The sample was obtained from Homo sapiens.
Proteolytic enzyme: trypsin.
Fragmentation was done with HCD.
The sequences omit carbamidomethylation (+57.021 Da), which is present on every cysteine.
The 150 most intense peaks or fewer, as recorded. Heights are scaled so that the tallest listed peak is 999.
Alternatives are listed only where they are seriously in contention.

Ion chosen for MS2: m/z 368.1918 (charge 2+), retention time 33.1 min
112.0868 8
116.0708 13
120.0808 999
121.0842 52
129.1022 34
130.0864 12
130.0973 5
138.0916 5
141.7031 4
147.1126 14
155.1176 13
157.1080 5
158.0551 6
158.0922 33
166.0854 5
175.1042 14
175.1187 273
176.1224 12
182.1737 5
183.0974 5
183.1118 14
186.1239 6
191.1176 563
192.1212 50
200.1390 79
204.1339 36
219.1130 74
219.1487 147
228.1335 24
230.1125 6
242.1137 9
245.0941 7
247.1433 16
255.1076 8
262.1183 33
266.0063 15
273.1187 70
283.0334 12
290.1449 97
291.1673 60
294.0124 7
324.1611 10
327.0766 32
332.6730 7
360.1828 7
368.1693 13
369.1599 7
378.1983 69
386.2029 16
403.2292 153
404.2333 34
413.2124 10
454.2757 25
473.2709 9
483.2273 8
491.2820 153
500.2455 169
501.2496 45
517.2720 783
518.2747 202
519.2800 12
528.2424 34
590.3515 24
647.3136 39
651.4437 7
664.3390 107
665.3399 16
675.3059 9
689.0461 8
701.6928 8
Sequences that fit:
1) AFNIDR (99%)
PTMs: none; Elemental formula: C32H50N10O10; Calculated monoisotopic mass: 734.3711 Da; Precursor mass error: -2.8 ppm; Cleavages seen: 5 of 5; Measured neutral mass: 734.369 Da
Fragment annotation: 175.1187 y1; 290.1449 y2; 403.2292 y3; 517.2720 y4; 664.3390 y5; 332.6730 y5++; 219.1130 b2; 157.1080 y1-H2O; 158.0922 y1-NH3; 273.1187 y2-NH3; 386.2029 y3-NH3; 500.2455 y4-NH3; 647.3136 y5-NH3; 324.1611 y5-NH3++; 191.1176 a2; 200.1390 int. NI-CO; 228.1335 int. NI; 262.1183 int. FN; 112.0868 immonium R-NH3; 120.0808 immonium F; 121.0842 immonium F isotope; 176.1224 y1 isotope; 192.1212 a2 isotope; 404.2333 y3 isotope; 501.2496 y4-NH3 isotope; 518.2747 y4 isotope; 519.2800 y4 2nd isotope; 665.3399 y5 isotope